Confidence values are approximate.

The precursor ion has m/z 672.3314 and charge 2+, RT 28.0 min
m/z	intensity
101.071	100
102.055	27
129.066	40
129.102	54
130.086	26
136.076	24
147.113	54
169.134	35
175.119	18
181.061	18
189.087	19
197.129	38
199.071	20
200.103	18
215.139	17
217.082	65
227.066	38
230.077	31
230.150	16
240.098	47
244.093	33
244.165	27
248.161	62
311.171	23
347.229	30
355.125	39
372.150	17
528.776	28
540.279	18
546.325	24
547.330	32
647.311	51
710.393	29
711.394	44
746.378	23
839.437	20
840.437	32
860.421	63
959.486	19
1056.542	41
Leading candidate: SEAPVNVSQQER
Chance of being right: 0.99
Modifications: none | Molecular formula: C54H90N18O22 | Matched intensity: 37% | Cleavages seen: 7 of 11 | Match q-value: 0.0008 | Observed mass: 1342.648 Da | Residues the ladder does not order: S1-E2, S8-E11
Labelled peaks: y1 = 175.119; y5 = 647.311; y6 = 746.378; y7 = 860.421; y8 = 959.486; y9 = 1056.542; y9²⁺ = 528.776; b2 = 217.082; b2-H2O = 199.071; a2 = 189.087; internal-PVN = 311.171; immonium Q = 101.071; immonium E = 102.055

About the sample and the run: organism=Drosophila melanogaster. The peptides come from proteins digested with trypsin. The measurements used Q Exactive as the mass spectrometer and HCD for fragmentation.